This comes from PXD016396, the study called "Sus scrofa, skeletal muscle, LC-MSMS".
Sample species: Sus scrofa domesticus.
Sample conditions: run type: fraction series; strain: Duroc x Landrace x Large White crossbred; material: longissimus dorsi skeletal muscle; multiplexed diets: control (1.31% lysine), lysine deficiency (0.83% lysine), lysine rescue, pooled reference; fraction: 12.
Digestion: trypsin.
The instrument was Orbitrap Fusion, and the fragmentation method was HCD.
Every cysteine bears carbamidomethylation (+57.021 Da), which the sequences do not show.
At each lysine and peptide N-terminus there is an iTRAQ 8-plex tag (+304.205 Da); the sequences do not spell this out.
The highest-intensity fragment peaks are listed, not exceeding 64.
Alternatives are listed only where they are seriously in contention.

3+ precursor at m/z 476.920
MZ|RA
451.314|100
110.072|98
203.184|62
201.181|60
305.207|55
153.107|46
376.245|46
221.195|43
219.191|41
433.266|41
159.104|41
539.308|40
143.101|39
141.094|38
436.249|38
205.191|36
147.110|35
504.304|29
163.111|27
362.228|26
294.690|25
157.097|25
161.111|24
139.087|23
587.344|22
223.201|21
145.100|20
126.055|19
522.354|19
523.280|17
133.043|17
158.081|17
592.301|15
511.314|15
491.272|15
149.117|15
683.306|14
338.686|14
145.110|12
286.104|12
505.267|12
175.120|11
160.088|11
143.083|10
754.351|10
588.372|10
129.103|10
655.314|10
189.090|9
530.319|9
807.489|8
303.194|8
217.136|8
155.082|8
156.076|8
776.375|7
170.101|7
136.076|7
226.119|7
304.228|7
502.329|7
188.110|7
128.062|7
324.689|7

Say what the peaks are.
- imm H, 110.072
- imm C(cam), 133.043
- y2^2+, 294.690
- cleaved tag, 305.207
- b1, 436.249
- y1, 451.314
- b2-H2O, 505.267
- b2, 523.280
- y2, 588.372
- a3, 655.314
- b3, 683.306
- b4, 754.351

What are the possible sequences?
1) MSCASHK - firm, 98%

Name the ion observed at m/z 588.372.
It is y2 at m/z 588.372: the last 2 residues (HK), charge 1+.